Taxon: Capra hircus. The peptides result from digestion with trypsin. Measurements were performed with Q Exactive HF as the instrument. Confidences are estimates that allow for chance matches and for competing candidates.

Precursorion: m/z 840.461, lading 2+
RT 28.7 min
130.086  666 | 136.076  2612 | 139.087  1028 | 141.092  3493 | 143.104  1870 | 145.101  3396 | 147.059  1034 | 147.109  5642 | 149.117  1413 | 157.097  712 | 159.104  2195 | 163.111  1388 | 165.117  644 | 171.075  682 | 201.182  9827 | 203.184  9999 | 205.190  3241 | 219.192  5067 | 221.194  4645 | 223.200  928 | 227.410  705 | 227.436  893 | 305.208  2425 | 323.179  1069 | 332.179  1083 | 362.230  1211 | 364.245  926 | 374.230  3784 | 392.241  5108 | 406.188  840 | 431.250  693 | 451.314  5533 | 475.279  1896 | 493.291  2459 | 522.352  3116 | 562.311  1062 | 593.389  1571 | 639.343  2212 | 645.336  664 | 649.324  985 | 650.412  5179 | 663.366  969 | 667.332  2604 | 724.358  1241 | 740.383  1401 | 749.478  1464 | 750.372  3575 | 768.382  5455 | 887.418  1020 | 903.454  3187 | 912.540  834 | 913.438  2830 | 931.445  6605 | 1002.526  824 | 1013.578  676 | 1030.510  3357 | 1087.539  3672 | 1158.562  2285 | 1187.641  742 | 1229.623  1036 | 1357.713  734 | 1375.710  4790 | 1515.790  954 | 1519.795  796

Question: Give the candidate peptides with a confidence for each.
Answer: [iTRAQ8plex]-STC[Propionamide]TYVGAAK[iTRAQ8plex] (good, 90%)

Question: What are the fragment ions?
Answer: 136.076 (imm Y); 157.097 (int(VG)); 364.245 (a1); 392.241 (b1); 451.314 (y1); 475.279 (b2-18); 493.291 (b2); 522.352 (y2); 593.389 (y3); 639.343 (a3); 649.324 (b3-18); 650.412 (y4); 667.332 (b3); 740.383 (a4); 749.478 (y5); 750.372 (b4-18); 768.382 (b4); 903.454 (a5); 912.540 (y6); 913.438 (b5-18); 931.445 (b5); 1013.578 (y7); 1030.510 (b6); 1087.539 (b7); 1158.562 (b8); 1187.641 (y8); 1229.623 (b9)